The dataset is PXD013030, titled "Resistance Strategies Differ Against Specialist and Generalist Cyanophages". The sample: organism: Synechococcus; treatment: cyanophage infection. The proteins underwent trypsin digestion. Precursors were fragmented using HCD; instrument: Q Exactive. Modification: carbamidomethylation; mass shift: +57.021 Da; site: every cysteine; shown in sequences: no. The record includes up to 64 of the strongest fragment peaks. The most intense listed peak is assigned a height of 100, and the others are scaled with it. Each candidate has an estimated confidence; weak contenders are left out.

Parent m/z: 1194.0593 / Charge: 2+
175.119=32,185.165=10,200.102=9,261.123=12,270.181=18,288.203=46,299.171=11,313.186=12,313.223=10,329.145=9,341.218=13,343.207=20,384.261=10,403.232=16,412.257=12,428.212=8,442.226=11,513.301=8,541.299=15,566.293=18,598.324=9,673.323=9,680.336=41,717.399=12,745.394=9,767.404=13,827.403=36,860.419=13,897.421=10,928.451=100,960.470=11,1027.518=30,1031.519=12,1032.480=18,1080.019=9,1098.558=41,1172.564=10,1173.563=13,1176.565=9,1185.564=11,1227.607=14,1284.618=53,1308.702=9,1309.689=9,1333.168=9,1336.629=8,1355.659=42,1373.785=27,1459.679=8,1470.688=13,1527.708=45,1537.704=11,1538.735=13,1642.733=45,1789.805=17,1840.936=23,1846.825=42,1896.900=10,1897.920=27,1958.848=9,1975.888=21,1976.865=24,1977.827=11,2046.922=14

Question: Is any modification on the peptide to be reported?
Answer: No, none.

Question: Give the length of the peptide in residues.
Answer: A total of 23 residues.

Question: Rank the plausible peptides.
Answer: VLGAAEGFDGDAGEAVTFNYDLR (0.99)

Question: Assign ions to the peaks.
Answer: 175.12 = y1; 288.20 = y2; 403.23 = y3; 566.29 = y4; 680.34 = y5; 827.40 = y6; 928.45 = y7; 1027.52 = y8; 1098.56 = y9; 1227.61 = y10; 1284.62 = y11; 1355.66 = y12; 1470.69 = y13; 1527.71 = y14; 1642.73 = y15; 1789.81 = y16; 1846.83 = y17; 1975.89 = y18; 2046.92 = y19; 270.18 = b3; 341.22 = b4; 412.26 = b5; 541.30 = b6; 598.32 = b7; 745.39 = b8; 860.42 = b9; 1459.68 = b16; 1958.85 = y18-NH3; 185.17 = a2; 313.22 = a4; 384.26 = a5; 513.30 = a6; 717.40 = a8; 200.10 = GAA internal; 313.19 = LGAA internal; 329.15 = GAAE internal

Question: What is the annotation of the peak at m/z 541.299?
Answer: At m/z 541.299 the ion is b6, which denotes the first 6 residues (VLGAAE), charge 1+.

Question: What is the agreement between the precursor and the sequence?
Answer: Expected m/z 1194.0611; deviation -1.5 ppm.